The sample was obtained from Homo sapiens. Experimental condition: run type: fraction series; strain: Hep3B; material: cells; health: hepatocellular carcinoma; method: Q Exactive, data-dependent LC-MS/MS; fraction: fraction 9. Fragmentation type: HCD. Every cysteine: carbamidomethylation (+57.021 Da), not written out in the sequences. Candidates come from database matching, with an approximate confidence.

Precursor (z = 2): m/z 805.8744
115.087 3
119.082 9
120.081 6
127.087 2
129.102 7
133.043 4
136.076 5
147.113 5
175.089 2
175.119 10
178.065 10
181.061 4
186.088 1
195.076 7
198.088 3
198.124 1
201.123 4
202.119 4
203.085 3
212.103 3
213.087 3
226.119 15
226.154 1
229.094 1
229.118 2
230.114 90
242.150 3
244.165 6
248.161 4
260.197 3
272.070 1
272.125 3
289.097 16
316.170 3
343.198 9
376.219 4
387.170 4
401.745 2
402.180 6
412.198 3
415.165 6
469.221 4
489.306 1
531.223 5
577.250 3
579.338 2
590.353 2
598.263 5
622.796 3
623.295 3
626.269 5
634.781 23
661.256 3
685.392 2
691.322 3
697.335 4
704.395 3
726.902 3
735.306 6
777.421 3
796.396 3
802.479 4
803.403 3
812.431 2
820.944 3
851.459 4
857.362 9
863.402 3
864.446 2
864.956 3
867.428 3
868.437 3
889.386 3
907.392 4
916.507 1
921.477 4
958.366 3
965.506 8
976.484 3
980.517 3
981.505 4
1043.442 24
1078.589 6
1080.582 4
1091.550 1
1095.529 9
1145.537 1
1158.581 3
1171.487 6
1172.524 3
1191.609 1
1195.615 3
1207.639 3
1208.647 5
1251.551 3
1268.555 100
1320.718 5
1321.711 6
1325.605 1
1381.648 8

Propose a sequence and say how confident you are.
1. TQIPQWCVEYMR (confident)

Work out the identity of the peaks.
m/z 175.119: y1+
m/z 469.221: y3+
m/z 598.263: y4+
m/z 697.335: y5+
m/z 857.362: y6+
m/z 1043.442: y7+
m/z 1171.487: y8+
m/z 1268.555: y9+
m/z 634.781: y9++
m/z 1381.648: y10+
m/z 691.322: y10++
m/z 230.114: b2+
m/z 343.198: b3+
m/z 577.250: y8-H2O++
m/z 626.269: y9-NH3++
m/z 212.103: b2-H2O+
m/z 213.087: b2-NH3+
m/z 202.119: a2+
m/z 198.124: internal PQ-CO
m/z 201.123: internal VE-CO
m/z 226.119: internal PQ
m/z 229.118: internal VE
m/z 242.150: internal QI
m/z 412.198: internal PQW
m/z 133.043: C(cam) immonium
m/z 136.076: Y immonium